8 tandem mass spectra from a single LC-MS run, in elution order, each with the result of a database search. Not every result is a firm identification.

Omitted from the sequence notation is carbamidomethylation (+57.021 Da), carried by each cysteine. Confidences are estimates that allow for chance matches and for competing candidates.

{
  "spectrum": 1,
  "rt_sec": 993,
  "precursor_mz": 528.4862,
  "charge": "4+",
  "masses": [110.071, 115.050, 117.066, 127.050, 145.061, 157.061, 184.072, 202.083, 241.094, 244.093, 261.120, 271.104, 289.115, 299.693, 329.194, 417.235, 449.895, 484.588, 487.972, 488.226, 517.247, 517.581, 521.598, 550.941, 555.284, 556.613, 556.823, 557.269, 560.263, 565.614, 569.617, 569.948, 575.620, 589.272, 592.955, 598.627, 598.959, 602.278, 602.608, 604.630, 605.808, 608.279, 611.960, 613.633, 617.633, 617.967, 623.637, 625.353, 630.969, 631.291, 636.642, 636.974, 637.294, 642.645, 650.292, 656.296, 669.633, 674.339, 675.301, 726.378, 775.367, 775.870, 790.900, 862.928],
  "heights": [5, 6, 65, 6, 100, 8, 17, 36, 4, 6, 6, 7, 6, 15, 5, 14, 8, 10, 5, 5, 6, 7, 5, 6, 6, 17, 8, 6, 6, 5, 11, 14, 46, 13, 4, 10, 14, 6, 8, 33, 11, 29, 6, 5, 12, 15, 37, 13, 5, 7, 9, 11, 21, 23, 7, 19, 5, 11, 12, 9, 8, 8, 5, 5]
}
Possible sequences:
* SGGSGSESDHTTRSS[Phospho]LRGPR	45%
* SGGSGSESDHTTRS[Phospho]SLRGPR	25%
* SGGSGSESDHTT[Phospho]RSSLRGPR	20%
* SGGSGSESDHT[Phospho]TRSSLRGPR	5%
The peaks do not settle the modification site.
Assigned peaks (best match):
329.194 y3
299.693 y5^2
555.284 y9^2
605.808 y10^2
674.339 y11^2
449.895 y11^3
775.367 y13^2
517.247 y13^3
560.263 y14^3
589.272 y15^3
608.279 y16^3
637.294 y17^3
656.296 y18^3
675.301 y19^3
145.061 b2
202.083 b3
289.115 b4
556.823 y10-H3PO4^2
625.353 y11-H3PO4^2
726.378 y13-H3PO4^2
790.900 y14-H3PO4^2
862.928 y16-H3PO4^2
127.050 b2-H2O
184.072 b3-H2O
271.104 b4-H2O
117.066 a2
261.120 a4
115.050 int GG
110.071 imm(H)
517.581 y13^3+i
775.870 y13^2+i

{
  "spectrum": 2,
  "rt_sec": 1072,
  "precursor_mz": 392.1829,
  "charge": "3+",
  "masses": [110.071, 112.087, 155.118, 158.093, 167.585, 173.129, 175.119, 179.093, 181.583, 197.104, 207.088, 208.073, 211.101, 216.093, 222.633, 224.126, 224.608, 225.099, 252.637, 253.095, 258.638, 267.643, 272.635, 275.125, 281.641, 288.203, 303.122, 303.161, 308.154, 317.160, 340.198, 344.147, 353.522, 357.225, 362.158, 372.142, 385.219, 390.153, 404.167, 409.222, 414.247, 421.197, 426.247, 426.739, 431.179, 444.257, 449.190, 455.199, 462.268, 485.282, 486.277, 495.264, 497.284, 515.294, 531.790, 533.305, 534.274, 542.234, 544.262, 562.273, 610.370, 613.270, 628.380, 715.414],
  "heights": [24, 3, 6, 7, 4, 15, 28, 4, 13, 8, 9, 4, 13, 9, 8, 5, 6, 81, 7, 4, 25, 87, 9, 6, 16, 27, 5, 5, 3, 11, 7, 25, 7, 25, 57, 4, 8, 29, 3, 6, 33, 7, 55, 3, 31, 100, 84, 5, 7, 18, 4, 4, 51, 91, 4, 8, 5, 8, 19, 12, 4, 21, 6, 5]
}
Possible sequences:
* SHHSLASS[Phospho]LR	98%
Assigned peaks:
175.119 y1
288.203 y2
455.199 y3
542.234 y4
613.270 y5
544.262 y9^2
225.099 b2
362.158 b3
181.583 b3^2
449.190 b4
562.273 b5
281.641 b5^2
317.160 b6^2
158.093 y1-NH3
357.225 y3-H3PO4
444.257 y4-H3PO4
222.633 y4-H3PO4^2
515.294 y5-H3PO4
628.380 y6-H3PO4
715.414 y7-H3PO4
426.739 y8-H3PO4^2
495.264 y9-H3PO4^2
207.088 b2-H2O
344.147 b3-H2O
431.179 b4-H2O
216.093 b4-H2O^2
272.635 b5-H2O^2
308.154 b6-H2O^2
197.104 a2
421.197 a4
275.125 int HH
409.222 int HSLA
110.071 imm(H)
112.087 imm(R-NH3)

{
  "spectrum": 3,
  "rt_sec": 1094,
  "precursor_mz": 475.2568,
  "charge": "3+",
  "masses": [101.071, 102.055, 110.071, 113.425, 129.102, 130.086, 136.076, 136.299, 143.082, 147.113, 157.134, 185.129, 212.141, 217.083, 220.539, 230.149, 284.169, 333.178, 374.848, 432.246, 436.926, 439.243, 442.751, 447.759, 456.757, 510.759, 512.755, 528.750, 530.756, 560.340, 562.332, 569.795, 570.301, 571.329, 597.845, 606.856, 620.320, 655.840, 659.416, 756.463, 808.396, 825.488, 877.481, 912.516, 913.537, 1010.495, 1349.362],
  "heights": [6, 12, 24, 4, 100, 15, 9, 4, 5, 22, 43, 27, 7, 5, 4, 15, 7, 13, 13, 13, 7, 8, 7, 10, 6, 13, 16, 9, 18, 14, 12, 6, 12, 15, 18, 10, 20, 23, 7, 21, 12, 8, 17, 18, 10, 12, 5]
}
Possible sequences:
* LATKSS[Phospho]PVKVGEK	95%
* LATKS[Phospho]SPVKVGEK	5%
The peaks do not settle the modification site.
Assigned peaks (best match):
147.113 y1
333.178 y3
432.246 y4
560.340 y5
659.416 y6
756.463 y7
1010.495 y9
569.795 y10^2
620.320 y11^2
655.840 y12^2
185.129 b2
129.102 y1-H2O
130.086 y1-NH3
825.488 y8-H3PO4
912.516 y9-H3PO4
456.757 y9-H3PO4^2
571.329 y11-H3PO4^2
606.856 y12-H3PO4^2
157.134 a2
212.141 int TK-H2O
230.149 int TK
102.055 imm(E)

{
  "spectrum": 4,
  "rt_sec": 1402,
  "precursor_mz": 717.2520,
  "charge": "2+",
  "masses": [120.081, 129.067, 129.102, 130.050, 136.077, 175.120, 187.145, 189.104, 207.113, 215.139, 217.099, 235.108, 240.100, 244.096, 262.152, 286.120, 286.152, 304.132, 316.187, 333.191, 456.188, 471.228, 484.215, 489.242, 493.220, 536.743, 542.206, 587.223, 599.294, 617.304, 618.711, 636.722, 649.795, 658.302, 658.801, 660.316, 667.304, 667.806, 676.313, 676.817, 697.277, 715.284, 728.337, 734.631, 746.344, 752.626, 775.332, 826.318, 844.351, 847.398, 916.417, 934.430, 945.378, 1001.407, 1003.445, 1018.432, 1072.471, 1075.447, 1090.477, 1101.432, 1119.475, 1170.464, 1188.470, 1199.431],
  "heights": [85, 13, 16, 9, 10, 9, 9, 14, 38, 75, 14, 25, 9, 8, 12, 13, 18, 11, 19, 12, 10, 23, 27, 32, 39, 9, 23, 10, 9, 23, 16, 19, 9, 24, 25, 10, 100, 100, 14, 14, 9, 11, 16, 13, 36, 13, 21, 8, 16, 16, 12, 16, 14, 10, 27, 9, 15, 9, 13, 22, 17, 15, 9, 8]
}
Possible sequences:
* FSS[Phospho]STEQSS[Phospho]ASR	70%
* FSS[Phospho]STEQS[Phospho]SASR	25%
The peaks do not settle the modification site.
Assigned peaks (best match):
175.120 y1
262.152 y2
333.191 y3
587.223 y5
715.284 y6
945.378 y8
235.108 b2
489.242 y5-H3PO4
617.304 y6-H3PO4
697.277 y6-H2O
746.344 y7-H3PO4
826.318 y7-H2O
847.398 y8-H3PO4
934.430 y9-H3PO4
1101.432 y10-H3PO4
1188.470 y11-H3PO4
217.099 b2-H2O
304.132 b3-H3PO4
207.113 a2
120.081 imm(F)

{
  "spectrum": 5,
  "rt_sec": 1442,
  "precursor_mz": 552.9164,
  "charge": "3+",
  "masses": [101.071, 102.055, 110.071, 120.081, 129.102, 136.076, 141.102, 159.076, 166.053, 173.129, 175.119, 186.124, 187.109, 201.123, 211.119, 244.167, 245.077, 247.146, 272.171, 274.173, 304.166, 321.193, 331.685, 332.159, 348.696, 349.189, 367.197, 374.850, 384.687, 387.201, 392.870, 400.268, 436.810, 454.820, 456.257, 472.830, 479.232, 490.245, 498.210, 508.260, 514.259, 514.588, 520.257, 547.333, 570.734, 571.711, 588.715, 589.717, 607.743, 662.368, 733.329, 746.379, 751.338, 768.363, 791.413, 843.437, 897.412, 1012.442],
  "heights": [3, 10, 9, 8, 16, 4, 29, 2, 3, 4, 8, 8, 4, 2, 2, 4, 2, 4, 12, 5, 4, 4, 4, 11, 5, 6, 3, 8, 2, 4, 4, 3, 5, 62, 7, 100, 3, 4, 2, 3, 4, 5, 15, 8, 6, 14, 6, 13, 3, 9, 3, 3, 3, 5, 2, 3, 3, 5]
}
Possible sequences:
* ARLDQS[Phospho]DEDFKPR	99%
Assigned peaks:
175.119 y1
272.171 y2
400.268 y3
547.333 y4
274.173 y4^2
662.368 y5
331.685 y5^2
791.413 y6
456.257 b4
387.201 y6-H2O^2
211.119 b2-NH3
768.363 b7-H3PO4
384.687 b7-H3PO4^2
897.412 b8-H3PO4
1012.442 b9-H3PO4
520.257 prec-H3PO4^3
101.071 imm(Q)
102.055 imm(E)
120.081 imm(F)

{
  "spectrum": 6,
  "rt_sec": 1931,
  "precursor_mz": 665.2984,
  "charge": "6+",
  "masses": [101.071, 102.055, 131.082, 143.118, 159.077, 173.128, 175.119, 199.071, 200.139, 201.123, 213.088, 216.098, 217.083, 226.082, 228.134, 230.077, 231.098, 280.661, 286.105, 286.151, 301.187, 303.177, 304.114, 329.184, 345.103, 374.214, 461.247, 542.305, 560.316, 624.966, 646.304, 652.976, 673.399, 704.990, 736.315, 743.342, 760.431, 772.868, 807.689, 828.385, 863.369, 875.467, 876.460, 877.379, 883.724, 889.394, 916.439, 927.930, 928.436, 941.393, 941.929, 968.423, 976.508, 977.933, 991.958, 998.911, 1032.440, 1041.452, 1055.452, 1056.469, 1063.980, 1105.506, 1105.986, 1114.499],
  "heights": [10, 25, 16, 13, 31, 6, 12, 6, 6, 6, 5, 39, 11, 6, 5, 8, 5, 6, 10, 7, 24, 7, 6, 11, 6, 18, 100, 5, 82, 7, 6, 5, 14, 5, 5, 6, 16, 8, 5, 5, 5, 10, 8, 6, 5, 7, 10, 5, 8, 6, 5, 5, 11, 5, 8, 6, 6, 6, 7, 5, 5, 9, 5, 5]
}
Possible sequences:
* TGGIGDS[Phospho]RPPSFHPHAGGGSQENLDNDTETDSLVSAQR	40%
* TGGIGDSRPPS[Phospho]FHPHAGGGSQENLDNDTETDSLVSAQR	35%
* TGGIGDSRPPSFHPHAGGGS[Phospho]QENLDNDTETDSLVSAQR	15%
The peaks do not settle the modification site.
Assigned peaks (best match):
175.119 y1
303.177 y2
374.214 y3
461.247 y4
560.316 y5
280.661 y5^2
673.399 y6
760.431 y7
875.467 y8
976.508 y9
159.077 b2
216.098 b3
329.184 b4
889.394 b26^3
286.151 y2-NH3
542.305 y5-H2O
927.930 b20-H3PO4^2
991.958 b21-H3PO4^2
1032.440 b21-NH3^2
131.082 a2
301.187 a4
173.128 int SL-CO
199.071 int DT-H2O
200.139 int NL-CO
201.123 int SL
213.088 int TE-H2O
217.083 int DT
228.134 int NL
230.077 int DN
231.098 int TE
286.105 int TDS-H2O
304.114 int TDS
345.103 int DND
101.071 imm(Q)
102.055 imm(E)
928.436 b20-H3PO4^2+i

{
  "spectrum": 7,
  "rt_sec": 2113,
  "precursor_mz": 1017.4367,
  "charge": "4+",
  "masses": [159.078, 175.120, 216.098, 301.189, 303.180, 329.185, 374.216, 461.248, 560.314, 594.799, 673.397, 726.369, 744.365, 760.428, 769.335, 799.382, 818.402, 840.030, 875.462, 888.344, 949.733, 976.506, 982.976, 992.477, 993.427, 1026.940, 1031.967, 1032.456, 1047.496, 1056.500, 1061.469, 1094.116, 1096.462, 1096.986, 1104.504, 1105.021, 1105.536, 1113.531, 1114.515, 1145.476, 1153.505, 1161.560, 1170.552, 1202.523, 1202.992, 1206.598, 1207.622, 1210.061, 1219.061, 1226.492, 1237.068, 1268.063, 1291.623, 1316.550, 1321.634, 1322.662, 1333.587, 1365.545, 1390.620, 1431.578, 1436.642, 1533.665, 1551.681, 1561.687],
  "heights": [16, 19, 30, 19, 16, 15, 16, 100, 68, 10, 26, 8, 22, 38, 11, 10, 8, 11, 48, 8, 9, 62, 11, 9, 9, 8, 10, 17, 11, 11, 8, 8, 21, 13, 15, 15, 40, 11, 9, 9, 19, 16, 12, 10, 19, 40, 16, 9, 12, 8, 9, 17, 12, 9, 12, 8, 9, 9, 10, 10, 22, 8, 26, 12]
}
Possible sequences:
* TGGIGDSRPPS[Phospho]FHPHAGGGS[Phospho]QENLDNDTETDSLVSAQR	90%
* TGGIGDS[Phospho]RPPSFHPHAGGGS[Phospho]QENLDNDTETDSLVSAQR	5%
The peaks do not settle the modification site.
Assigned peaks (best match):
175.120 y1
303.180 y2
374.216 y3
461.248 y4
560.314 y5
673.397 y6
760.428 y7
875.462 y8
976.506 y9
1105.536 y10
1206.598 y11
1321.634 y12
159.078 b2
216.098 b3
329.185 b4
744.365 b8
1145.476 b22^2
1316.550 b25^2
594.799 y11-H2O^2
1533.665 y14-NH3
1291.623 b13-H3PO4
1031.967 b21-H3PO4^2
1096.462 b22-H3PO4^2
1153.505 b23-H3PO4^2
301.189 a4

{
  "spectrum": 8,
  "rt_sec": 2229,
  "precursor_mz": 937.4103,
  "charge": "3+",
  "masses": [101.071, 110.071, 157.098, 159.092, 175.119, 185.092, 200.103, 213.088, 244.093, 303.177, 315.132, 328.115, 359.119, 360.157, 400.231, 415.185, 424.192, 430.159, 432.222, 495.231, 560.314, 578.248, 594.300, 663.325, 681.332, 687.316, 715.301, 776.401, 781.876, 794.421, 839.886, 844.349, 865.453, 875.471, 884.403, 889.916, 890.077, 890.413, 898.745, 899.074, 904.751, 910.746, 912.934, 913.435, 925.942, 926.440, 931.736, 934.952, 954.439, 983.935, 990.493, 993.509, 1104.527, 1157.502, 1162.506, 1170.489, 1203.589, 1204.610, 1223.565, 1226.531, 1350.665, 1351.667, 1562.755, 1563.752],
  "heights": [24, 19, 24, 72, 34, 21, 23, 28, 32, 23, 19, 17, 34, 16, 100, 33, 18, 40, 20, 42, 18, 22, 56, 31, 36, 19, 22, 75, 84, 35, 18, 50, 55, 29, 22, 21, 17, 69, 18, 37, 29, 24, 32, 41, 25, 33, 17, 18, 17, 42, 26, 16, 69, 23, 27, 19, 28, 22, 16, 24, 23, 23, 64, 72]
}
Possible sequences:
* SPTEYHEPVYANPFYRPT[Phospho]T[Phospho]PQR	30%
* SPTEYHEPVYANPFY[Phospho]RPTT[Phospho]PQR	25%
* SPTEYHEPVY[Phospho]ANPFYRPTT[Phospho]PQR	25%
* SPTEYHEPVY[Phospho]ANPFYRPT[Phospho]TPQR	5%
* other	15%
The peaks do not settle the modification site.
Assigned peaks (best match):
175.119 y1
303.177 y2
400.231 y3
430.159 y6^2
983.935 y15^2
185.092 b2
415.185 b4
578.248 b5
715.301 b6
844.349 b7
934.952 y15-H3PO4^2
157.098 a2
904.751 prec-H3PO4^3
931.736 prec-NH3^3
101.071 imm(Q)
110.071 imm(H)

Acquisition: The origin of the sample is Homo sapiens. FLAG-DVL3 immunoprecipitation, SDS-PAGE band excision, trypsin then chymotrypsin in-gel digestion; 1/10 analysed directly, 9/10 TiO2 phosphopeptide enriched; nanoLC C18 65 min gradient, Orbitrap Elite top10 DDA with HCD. Sample details: strain: HEK293T; material: cells, anti-FLAG immunoprecipitate (DVL3 gel band); genotype: FLAG-DVL3 overexpression; treatment: PKCδ co-expression; extract: TiO2 phosphopeptide enrichment. The digestion used trypsin. Instrument: LTQ Orbitrap Elite; fragmentation: HCD.